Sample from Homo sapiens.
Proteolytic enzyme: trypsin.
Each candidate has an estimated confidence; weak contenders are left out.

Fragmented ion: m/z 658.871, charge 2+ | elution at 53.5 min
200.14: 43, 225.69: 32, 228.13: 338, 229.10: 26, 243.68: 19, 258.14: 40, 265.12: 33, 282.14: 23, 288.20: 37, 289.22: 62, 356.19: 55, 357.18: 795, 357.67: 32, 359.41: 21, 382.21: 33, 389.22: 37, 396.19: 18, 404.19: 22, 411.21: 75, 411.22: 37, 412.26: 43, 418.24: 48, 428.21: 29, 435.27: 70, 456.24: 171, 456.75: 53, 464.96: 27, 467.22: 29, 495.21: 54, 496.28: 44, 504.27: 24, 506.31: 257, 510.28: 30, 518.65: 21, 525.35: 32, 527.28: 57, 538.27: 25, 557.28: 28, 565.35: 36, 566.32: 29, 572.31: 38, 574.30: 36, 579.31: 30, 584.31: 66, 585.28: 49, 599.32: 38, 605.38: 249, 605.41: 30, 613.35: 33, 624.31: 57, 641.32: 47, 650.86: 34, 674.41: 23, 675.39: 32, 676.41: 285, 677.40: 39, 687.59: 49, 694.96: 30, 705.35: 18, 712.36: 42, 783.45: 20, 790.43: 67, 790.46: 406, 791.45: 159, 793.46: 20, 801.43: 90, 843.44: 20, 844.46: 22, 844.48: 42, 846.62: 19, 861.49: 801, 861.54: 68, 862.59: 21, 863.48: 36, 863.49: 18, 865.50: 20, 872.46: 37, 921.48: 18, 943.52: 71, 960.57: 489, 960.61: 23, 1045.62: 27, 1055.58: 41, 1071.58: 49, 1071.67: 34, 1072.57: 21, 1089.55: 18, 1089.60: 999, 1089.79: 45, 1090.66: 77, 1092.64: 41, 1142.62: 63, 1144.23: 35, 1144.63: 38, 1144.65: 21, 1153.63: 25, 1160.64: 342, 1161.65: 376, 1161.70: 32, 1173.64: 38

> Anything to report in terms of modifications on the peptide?
Yes - carbamidomethylation on the N-terminus.

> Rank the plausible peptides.
[Carbamidomethyl]-VAEVANAVAFIR - very likely

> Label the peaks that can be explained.
1089.60 [y10] | 861.49 [y8] | 357.18 [b3] | 960.57 [y9] | 790.46 [y7] | 1161.65 [y11 isotope] | 1160.64 [y11] | 228.13 [b2] | 676.41 [y6] | 506.31 [y4] | 605.38 [y5] | 456.24 [b4] | 943.52 [y9-17] | 435.27 [y3] | 1142.62 [b11] | 527.28 [b5] | 356.19 [VANA internal] | 1071.58 [y10-18] | 418.24 [y3-17] | 641.32 [b6] | 200.14 [a2] | 712.36 [b7] | 572.31 [y11-17^2] | 288.20 [y2] | 389.22 [AVAF internal] | 844.46 [y8-17] | 1072.57 [y10-17]

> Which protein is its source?
ATP-binding cassette sub-family B member 10, mitochondrial (ABCB10, Q9NRK6), residues 606 to 617.

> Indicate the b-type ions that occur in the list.
b2, b3, b4, b5, b6, b7 and b11.

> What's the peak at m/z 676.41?
m/z: 676.41 | Ion: y6 | Description: the last 6 residues (AVAFIR), charge 1+